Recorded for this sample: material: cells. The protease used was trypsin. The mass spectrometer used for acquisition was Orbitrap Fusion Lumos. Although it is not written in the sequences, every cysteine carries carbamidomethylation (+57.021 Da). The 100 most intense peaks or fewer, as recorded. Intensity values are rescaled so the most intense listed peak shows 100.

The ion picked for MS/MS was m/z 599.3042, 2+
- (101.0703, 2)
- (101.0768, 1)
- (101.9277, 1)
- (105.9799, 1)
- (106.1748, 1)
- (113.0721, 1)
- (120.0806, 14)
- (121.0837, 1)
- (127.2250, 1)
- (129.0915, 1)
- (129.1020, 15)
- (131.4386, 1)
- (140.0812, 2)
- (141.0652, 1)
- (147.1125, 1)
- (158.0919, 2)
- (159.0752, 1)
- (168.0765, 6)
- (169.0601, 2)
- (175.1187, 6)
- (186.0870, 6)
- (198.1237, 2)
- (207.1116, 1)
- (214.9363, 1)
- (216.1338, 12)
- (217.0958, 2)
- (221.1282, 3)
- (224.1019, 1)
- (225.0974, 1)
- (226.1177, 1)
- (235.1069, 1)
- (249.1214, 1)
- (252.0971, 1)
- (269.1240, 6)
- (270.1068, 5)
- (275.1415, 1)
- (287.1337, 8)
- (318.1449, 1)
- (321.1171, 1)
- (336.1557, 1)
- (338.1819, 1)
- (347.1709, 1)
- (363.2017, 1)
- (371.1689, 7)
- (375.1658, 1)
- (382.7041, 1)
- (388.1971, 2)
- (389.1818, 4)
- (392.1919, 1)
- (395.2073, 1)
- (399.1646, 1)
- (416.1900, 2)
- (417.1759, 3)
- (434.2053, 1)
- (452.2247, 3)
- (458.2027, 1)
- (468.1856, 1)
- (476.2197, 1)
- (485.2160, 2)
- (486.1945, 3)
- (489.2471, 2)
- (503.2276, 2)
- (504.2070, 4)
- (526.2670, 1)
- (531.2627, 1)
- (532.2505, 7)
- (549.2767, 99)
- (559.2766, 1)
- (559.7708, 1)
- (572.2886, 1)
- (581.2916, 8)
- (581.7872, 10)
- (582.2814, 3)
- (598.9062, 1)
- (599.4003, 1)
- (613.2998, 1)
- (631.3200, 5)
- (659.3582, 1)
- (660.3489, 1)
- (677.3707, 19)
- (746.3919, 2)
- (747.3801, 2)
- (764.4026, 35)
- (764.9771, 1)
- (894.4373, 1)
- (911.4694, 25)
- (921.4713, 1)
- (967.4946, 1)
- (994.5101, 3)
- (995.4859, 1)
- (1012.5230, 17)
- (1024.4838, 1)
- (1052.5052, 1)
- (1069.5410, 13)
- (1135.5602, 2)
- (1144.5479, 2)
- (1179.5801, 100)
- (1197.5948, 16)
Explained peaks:
175.1187 y1
338.1819 y2
395.2073 y3
452.2247 y4
549.2767 y5
275.1415 y5++
677.3707 y6
764.4026 y7
382.7041 y7++
911.4694 y8
1012.5230 y9
1069.5410 y10
186.0870 b2
287.1337 b3
434.2053 b4
532.2505 y5-NH3
660.3489 y6-NH3
747.3801 y7-NH3
894.4373 y8-NH3
994.5101 y9-H2O
995.4859 y9-NH3
1052.5052 y10-NH3
526.2670 y10-H2O++
168.0765 b2-H2O
169.0601 b2-NH3
269.1240 b3-H2O
270.1068 b3-NH3
416.1900 b4-H2O
417.1759 b4-NH3
503.2276 b5-H2O
504.2070 b5-NH3
631.3200 b6-H2O
101.0703 a1
158.0919 a2
1197.5948 precursor
141.0652 internal-GT-H2O
159.0752 internal-GT
198.1237 internal-SK-H2O
207.1116 internal-FS-CO
216.1338 internal-SK
217.0958 internal-FS-H2O
221.1282 internal-TF-CO
235.1069 internal-FS
249.1214 internal-TF
318.1449 internal-TFS-H2O
336.1557 internal-TFS
363.2017 internal-FSK
375.1658 internal-PGGY
120.0806 immonium F
121.0837 immonium F 13C
Sequence: QGTFSKPGGYR
Conf.: 99%
Lower-ranked matches: -
Modified residues: none
Chemical formula: C53H80N16O16
Monoisotopic mass: 1196.5938 Da
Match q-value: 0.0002